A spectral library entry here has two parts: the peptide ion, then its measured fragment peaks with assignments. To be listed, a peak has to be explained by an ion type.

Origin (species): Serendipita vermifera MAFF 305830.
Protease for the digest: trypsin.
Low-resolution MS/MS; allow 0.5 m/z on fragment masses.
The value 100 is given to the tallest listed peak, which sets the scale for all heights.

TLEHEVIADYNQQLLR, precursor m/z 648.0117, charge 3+
* 288.19   39 [y2]
* 386.34   13 [y6²⁺]
* 401.44   27 [y3]
* 402.40   8 [y3 iso1]
* 467.77   53 [y7²⁺]
* 495.98   10 [b9-H2O²⁺]
* 504.68   10 [b9²⁺]
* 525.32   7 [y8²⁺]
* 529.53   44 [y4]
* 530.67   5 [y4 iso1]
* 560.89   17 [y9²⁺]
* 586.66   84 [b10²⁺]
* 691.33   7 [b6-H2O]
* 709.30   6 [b6]
* 754.50   25 [y6-NH3]
* 771.51   44 [y6]
* 875.47   22 [b8-H2O or b15-H2O²⁺]
* 884.35   100 [b15²⁺]
* 893.63   25 [b8]
* 917.66   11 [y7-NH3]
* 1008.41   14 [b9]
* 1120.59   11 [y9]
Confidence: 0.99

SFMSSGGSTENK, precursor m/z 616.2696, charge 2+
* 207.12   7 [a2]
* 234.95   12 [b2]
* 390.18   3 [y3]
* 453.27   4 [b4]
* 499.26   27 [y10²⁺]
* 597.27   22 [b6]
* 606.93   100 [precursor-H2O²⁺]
* 635.35   9 [y6]
* 692.35   16 [y7]
* 741.37   4 [b8]
* 779.34   13 [y8]
* 866.33   47 [y9]
* 867.27   7 [y9 iso1]
* 971.53   15 [b10]
* 980.38   4 [y10-NH3]
* 997.34   17 [y10]
* 1067.36   3 [b11-H2O]
* 1085.43   3 [b11]
Confidence: 0.99